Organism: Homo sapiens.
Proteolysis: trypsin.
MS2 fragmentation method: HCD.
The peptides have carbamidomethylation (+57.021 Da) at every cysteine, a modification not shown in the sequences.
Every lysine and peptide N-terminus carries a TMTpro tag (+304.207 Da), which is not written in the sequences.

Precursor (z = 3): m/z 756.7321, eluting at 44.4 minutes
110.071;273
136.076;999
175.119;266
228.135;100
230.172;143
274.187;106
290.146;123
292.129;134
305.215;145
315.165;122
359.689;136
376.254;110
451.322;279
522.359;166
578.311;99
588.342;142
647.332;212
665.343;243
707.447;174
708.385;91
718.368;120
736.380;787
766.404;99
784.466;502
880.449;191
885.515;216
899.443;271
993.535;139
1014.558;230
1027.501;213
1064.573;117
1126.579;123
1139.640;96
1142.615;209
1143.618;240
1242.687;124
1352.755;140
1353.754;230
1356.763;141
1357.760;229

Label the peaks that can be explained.
y(1) +R: 175.119
y(2) +V: 274.187
y(5) +SQV: 588.342
y(7) +PV: 784.466
y(8) +T: 885.515
y(9) +E: 1014.558
y(10) +Q: 1142.615
b(3) +DGT: 578.311
b(4) +S: 665.343
b(5) +A: 736.380
b(6) +Y: 899.443
b(7) +Q: 1027.501
b(8) +V: 1126.579
b(4)-H2O: 647.332
b(5)-H2O: 718.368
a(5): 708.385
QV internal: 228.135
YQ internal: 292.129
VSQ internal: 315.165
immonium Y: 136.076
whole tag: 305.215
y(10) iso1: 1143.618

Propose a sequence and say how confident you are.
DGTSAYQVQETPVSQVVR
Estimated confidence: secure, 99%
Next best: nothing close

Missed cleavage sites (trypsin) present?
No missed sites.

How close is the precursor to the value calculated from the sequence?
A theoretical m/z of 756.7312 puts the error at +1.2 ppm.